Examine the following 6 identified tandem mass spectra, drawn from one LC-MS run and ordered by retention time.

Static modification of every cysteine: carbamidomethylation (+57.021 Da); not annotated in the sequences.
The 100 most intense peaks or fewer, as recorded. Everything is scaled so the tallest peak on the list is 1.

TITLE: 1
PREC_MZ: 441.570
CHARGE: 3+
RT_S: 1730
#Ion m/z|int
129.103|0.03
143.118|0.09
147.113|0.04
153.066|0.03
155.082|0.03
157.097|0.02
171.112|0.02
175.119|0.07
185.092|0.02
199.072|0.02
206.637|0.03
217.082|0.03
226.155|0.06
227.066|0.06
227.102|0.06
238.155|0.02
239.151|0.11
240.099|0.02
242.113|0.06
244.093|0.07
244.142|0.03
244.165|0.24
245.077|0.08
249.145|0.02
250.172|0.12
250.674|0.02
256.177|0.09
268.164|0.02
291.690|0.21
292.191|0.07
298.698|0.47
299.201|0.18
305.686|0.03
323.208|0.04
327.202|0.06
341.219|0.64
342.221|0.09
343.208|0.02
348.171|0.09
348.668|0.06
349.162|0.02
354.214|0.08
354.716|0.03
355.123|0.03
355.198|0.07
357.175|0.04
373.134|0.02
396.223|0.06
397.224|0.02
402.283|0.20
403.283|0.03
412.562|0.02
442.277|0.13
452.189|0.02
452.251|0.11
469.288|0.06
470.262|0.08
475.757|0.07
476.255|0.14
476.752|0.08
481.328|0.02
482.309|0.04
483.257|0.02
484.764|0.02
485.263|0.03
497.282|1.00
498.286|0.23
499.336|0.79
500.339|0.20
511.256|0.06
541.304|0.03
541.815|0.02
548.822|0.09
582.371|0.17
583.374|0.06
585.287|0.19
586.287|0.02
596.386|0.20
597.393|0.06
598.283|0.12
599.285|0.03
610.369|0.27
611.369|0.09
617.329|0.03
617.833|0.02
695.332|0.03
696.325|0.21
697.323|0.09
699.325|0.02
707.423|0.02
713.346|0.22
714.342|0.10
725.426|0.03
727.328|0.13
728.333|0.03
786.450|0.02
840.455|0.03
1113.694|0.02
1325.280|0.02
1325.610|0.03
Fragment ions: 175.119: y1+ +R; 402.283: y3+ +KV; 499.336: y4+ +P; 250.172: y4++; 596.386: y5+ +P; 298.698: y5++; 725.426: y6+ +E; 840.455: y7+ +D; 484.764: y8++ +Q; 541.304: y9++ +I; 412.562: y11+++ +PG; 185.092: b2+ +SP; 242.113: b3+ +G; 355.198: b4+ +I; 483.257: b5+ +Q; 598.283: b6+ +D; 727.328: b7+ +E; 256.177: y2-H2O+; 482.309: y4-NH3+; 707.423: y6-H2O+; 354.214: y6-H2O++; 475.757: y8-H2O++; 476.255: y8-NH3++; 157.097: a2+; 327.202: a4+; 268.164: int(PGI); 323.208: int(PPK); 355.123: int(QDE-H2O); 357.175: int(IQD); 373.134: int(QDE); 396.223: int(PGIQ); 452.251: int(EPPK); 250.674: y4++ M+1; 299.201: y5++ M+1; 354.716: y6-H2O++ M+1; 397.224: int(PGIQ) M+1; 403.283: y3+ M+1; 500.339: y4+ M+1; 597.393: y5+ M+1; 599.285: b6+ M+1; 728.333: b7+ M+1
Peptide matches:
* SPGIQDEPPKVR (high, 90%)
Intensity explained: 40%; Species: Homo sapiens

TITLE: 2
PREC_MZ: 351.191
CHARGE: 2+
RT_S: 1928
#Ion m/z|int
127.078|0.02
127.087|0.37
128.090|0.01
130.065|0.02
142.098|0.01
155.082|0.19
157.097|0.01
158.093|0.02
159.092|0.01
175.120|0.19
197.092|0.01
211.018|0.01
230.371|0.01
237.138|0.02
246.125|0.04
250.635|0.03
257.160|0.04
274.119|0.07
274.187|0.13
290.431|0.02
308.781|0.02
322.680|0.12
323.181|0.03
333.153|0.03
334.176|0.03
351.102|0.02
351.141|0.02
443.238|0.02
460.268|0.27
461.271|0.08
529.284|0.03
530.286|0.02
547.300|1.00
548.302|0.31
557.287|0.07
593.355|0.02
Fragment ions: 175.120: y1+ +R; 274.187: y2+ +V; 460.268: y3+ +W; 547.300: y4+ +S; 322.680: y5++ +P; 155.082: b2+ +GP; 158.093: y1-NH3+; 257.160: y2-NH3+; 443.238: y3-NH3+; 529.284: y4-H2O+; 127.087: a2+; 246.125: int(SW-CO); 274.119: int(SW); 159.092: imm. W; 128.090: a2+ M+1; 323.181: y5++ M+1; 461.271: y3+ M+1; 530.286: y4-H2O+ M+1; 548.302: y4+ M+1
Peptide matches:
* GPSWVR (very high, 99%)
Intensity explained: 88%

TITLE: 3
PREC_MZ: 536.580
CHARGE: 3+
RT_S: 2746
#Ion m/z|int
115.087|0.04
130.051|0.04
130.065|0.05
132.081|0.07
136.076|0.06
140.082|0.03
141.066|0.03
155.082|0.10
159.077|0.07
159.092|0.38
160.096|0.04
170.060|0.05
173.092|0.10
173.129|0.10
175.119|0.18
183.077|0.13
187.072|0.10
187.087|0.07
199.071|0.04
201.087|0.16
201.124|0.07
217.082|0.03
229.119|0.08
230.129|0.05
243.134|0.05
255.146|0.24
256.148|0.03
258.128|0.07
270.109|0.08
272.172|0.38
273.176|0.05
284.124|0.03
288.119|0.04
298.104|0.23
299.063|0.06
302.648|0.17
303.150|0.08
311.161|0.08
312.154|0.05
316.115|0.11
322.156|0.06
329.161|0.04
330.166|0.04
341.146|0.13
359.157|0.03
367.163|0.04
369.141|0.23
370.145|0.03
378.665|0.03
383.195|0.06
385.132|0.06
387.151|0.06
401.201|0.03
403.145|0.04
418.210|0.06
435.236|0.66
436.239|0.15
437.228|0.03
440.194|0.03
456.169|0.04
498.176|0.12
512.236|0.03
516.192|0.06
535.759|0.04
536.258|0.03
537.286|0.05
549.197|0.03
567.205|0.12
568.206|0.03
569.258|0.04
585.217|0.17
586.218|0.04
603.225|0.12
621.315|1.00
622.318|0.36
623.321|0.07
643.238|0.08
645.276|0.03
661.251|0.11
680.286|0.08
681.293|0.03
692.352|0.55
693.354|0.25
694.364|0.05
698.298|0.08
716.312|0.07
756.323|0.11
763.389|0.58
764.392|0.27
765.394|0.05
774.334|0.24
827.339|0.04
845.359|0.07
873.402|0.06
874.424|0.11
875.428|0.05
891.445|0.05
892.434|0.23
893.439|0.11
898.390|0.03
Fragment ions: 175.119: y1+ +R; 272.172: y2+ +P; 435.236: y3+ +Y; 621.315: y4+ +W; 311.161: y4++; 692.352: y5+ +A; 763.389: y6+ +A; 892.434: y7+ +Q(+0.98); 201.087: b2+ +EA; 316.115: b3+ +D; 387.151: b4+ +A; 516.192: b5+ +E; 603.225: b6+ +S; 716.312: b7+ +L; 845.359: b8+ +Q(+0.98); 255.146: y2-NH3+; 418.210: y3-NH3+; 302.648: y4-NH3++; 183.077: b2-H2O+; 298.104: b3-H2O+; 369.141: b4-H2O+; 585.217: b6-H2O+; 698.298: b7-H2O+; 827.339: b8-H2O+; 173.092: a2+; 288.119: a3+; 359.157: a4+; 159.077: int(AD-CO); 173.129: int(SL-CO); 187.072: int(AD); 199.071: int(ES-H2O); 201.124: int(SL); 217.082: int(ES); 243.134: int(LQ(+0.98)); 312.154: int(ESL-H2O); 329.161: int(AAW); 330.166: int(ESL); 401.201: int(AESL); 403.145: int(DAES); 136.076: imm. Y; 159.092: imm. W; 160.096: imm. W M+1; 256.148: y2-NH3+ M+1; 273.176: y2+ M+1; 303.150: y4-NH3++ M+1; 370.145: b4-H2O+ M+1; 436.239: y3+ M+1; 586.218: b6-H2O+ M+1; 622.318: y4+ M+1; 623.321: y4+ M+2; 693.354: y5+ M+1; 764.392: y6+ M+1; 765.394: y6+ M+2; 893.439: y7+ M+1
Peptide matches:
* EADAESLQ(+0.98)AAWYPR (high, 90%)
Intensity explained: 75%; Species: Homo sapiens

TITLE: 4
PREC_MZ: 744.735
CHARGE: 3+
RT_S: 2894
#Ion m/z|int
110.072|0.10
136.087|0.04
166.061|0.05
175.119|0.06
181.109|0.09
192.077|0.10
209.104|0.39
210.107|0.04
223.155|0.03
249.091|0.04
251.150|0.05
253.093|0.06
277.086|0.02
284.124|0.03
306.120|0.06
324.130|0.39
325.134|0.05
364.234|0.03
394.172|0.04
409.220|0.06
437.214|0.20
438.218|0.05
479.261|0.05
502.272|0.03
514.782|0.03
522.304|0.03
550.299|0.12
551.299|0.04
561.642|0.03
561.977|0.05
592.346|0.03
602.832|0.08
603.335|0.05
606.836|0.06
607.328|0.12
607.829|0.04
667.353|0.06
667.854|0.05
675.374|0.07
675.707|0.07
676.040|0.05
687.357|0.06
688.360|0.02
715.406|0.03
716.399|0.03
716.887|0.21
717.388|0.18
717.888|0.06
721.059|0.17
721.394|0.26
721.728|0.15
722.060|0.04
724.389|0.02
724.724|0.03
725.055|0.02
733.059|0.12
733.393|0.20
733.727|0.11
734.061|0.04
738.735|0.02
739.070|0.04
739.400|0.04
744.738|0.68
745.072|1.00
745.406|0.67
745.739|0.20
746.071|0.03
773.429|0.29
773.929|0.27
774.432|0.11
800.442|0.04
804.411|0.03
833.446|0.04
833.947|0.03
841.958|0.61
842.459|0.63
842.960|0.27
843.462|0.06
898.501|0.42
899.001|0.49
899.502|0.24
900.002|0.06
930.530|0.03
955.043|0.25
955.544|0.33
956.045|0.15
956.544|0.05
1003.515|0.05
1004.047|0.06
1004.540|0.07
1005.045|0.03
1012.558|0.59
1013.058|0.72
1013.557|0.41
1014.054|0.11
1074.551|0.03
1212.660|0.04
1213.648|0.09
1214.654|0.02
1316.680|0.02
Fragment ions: 175.119: y1+ +R; 502.272: y4+ +QQA; 602.832: y10++; 667.353: y11++ +E; 716.887: y12++ +V; 773.429: y13++ +L; 841.958: y14++ +H; 898.501: y15++ +L; 955.043: y16++ +I; 1012.558: y17++ +D; 675.374: y17+++; 721.059: y18+++ +H; 209.104: b2+ +AH; 324.130: b3+ +D; 437.214: b4+ +I; 550.299: b5+ +L; 687.357: b6+ +H; 800.442: b7+ +L; 514.782: b9++ +VE; 606.836: b11++ +LA; 804.411: y6-NH3+; 1003.515: y8-NH3+; 1074.551: y9-NH3+; 1316.680: y11-NH3+; 833.446: y14-NH3++; 1004.047: y17-NH3++; 306.120: b3-H2O+; 181.109: a2+; 409.220: a4+; 522.304: a5+; 738.735: precursor-H2O+++; 744.738: precursor+++; 223.155: int(LH-CO); 251.150: int(LH); 253.093: int(HD); 364.234: int(ILH); 479.261: int(HDIL); 110.072: imm. H; 210.107: b2+ M+1; 325.134: b3+ M+1; 438.218: b4+ M+1; 551.299: b5+ M+1; 603.335: y10++ M+1; 667.854: y11++ M+1; 675.707: y17+++ M+1; 676.040: y17+++ M+2; 688.360: b6+ M+1; 717.388: y12++ M+1; 717.888: y12++ M+2; 721.394: y18+++ M+1; 721.728: y18+++ M+2; 722.060: y18+++ M+3; 739.070: precursor-H2O+++ M+1; 739.400: precursor-H2O+++ M+2; 745.072: precursor+++ M+1; 745.406: precursor+++ M+2; 745.739: precursor+++ M+3; 773.929: y13++ M+1; 774.432: y13++ M+2; 833.947: y14-NH3++ M+1; 842.459: y14++ M+1; 842.960: y14++ M+2; 843.462: y14++ M+3; 899.001: y15++ M+1; 899.502: y15++ M+2; 900.002: y15++ M+3; 955.544: y16++ M+1; 956.045: y16++ M+2; 956.544: y16++ M+3; 1004.540: y17-NH3++ M+1; 1005.045: y17-NH3++ M+2; 1013.058: y17++ M+1; 1013.557: y17++ M+2; 1014.054: y17++ M+3
Peptide matches:
* AHDILHLVELAAQYRQQAR (very high, 99%)
Intensity explained: 90%; Species: Homo sapiens

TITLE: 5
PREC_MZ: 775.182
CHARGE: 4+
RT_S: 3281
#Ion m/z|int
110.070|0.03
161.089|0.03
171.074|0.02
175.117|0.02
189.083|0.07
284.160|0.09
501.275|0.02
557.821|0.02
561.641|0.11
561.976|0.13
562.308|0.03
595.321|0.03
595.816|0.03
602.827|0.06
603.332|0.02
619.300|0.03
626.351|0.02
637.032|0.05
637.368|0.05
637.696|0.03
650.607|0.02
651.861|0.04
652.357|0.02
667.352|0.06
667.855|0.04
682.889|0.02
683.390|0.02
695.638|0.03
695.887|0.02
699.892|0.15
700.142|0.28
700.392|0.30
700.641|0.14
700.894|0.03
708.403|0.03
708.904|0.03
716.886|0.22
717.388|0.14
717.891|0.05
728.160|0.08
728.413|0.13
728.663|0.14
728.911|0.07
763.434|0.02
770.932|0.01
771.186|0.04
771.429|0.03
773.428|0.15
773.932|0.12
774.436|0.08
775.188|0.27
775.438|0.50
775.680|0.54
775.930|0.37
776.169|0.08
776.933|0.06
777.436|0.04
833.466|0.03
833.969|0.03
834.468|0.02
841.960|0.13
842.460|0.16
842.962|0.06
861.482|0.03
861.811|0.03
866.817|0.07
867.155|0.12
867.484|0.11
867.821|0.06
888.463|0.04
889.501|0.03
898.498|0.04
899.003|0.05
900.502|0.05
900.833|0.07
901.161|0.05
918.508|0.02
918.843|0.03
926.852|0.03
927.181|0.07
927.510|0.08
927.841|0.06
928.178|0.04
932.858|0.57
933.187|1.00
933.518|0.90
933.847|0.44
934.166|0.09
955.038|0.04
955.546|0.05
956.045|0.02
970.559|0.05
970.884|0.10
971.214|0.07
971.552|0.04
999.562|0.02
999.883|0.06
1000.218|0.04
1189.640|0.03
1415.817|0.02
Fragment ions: 175.117: y1+ +R; 602.827: y10++; 667.352: y11++ +E; 716.886: y12++ +V; 773.428: y13++ +L; 841.960: y14++ +H; 561.641: y14+++; 898.498: y15++ +L; 955.038: y16++ +I; 637.032: y16+++; 866.817: y22+++; 900.502: y23+++ +T; 932.858: y24+++ +P; 970.559: y25+++ +L; 728.160: y25++++; 999.562: y26+++ +S; 189.083: b2+ +TS; 1189.640: b11+; 595.321: b11++; 651.861: b12++ +I; 1415.817: b13+ +L; 708.403: b13++; 833.466: b15++ +HL; 889.501: y15-H2O++; 171.074: b2-H2O+; 284.160: b3-H2O+; 699.892: b13-NH3++; 161.089: a2+; 770.932: precursor-NH3++++; 110.070: imm. H; 561.976: y14+++ M+1; 562.308: y14+++ M+2; 603.332: y10++ M+1; 637.368: y16+++ M+1; 652.357: b12++ M+1; 667.855: y11++ M+1; 708.904: b13++ M+1; 717.388: y12++ M+1; 717.891: y12++ M+2; 728.413: y25++++ M+1; 728.663: y25++++ M+2; 728.911: y25++++ M+3; 771.186: precursor-NH3++++ M+1; 773.932: y13++ M+1; 774.436: y13++ M+2; 833.969: b15++ M+1; 834.468: b15++ M+2; 842.460: y14++ M+1; 842.962: y14++ M+2; 867.155: y22+++ M+1; 867.484: y22+++ M+2; 867.821: y22+++ M+3; 899.003: y15++ M+1; 900.833: y23+++ M+1; 901.161: y23+++ M+2; 933.187: y24+++ M+1; 933.518: y24+++ M+2; 933.847: y24+++ M+3; 955.546: y16++ M+1; 956.045: y16++ M+2
Peptide matches:
* TSLPTPLRAHDILHLVELAAQYRQQAR (very high, 99%)
Intensity explained: 64%; Species: Homo sapiens

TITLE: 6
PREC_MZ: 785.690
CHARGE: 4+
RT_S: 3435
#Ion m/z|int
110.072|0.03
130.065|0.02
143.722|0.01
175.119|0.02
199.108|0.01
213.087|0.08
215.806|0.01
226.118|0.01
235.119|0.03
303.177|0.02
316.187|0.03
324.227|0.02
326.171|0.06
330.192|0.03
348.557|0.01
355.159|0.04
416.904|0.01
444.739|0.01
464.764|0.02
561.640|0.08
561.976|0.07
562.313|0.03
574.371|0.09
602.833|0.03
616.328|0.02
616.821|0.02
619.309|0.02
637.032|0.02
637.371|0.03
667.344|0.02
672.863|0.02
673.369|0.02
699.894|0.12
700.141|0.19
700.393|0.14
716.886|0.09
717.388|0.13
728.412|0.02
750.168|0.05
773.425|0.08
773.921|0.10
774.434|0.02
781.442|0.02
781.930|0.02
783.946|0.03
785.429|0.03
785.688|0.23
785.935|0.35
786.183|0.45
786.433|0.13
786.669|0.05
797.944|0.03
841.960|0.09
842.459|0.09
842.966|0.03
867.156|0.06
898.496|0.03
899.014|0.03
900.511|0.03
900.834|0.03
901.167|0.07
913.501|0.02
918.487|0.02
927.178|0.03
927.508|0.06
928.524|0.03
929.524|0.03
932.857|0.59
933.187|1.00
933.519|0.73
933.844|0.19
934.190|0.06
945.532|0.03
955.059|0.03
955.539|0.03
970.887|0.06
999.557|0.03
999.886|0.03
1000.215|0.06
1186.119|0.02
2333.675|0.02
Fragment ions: 175.119: y1+ +R; 602.833: y10++; 667.344: y11++ +E; 716.886: y12++ +V; 773.425: y13++ +L; 841.960: y14++ +H; 561.640: y14+++; 898.496: y15++ +L; 955.059: y16++ +I; 637.032: y16+++; 900.511: y23+++; 932.857: y24+++ +P; 699.894: y24++++; 999.557: y26+++ +SL; 616.328: b11++; 672.863: b12++ +I; 797.944: b14++ +LH; 1186.119: y20-NH3++; 213.087: b2-H2O+; 326.171: b3-H2O+; 316.187: a3+; 781.442: precursor-NH3++++; 785.688: precursor++++; 199.108: int(PT); 110.072: imm. H; 561.976: y14+++ M+1; 562.313: y14+++ M+2; 637.371: y16+++ M+1; 673.369: b12++ M+1; 700.141: y24++++ M+1; 700.393: y24++++ M+2; 717.388: y12++ M+1; 773.921: y13++ M+1; 785.935: precursor++++ M+1; 786.183: precursor++++ M+2; 786.433: precursor++++ M+3; 842.459: y14++ M+1; 842.966: y14++ M+2; 933.187: y24+++ M+1; 933.519: y24+++ M+2; 999.886: y26+++ M+1; 1000.215: y26+++ M+2
Peptide matches:
* (+42.01)-TSLPTPLRAHDILHLVELAAQYRQQAR (high, 90%)
Intensity explained: 80%; Species: Homo sapiens

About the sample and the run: The biological source of the sample is Homo sapiens. Protein digestion was performed with trypsin. Precursors were fragmented using HCD.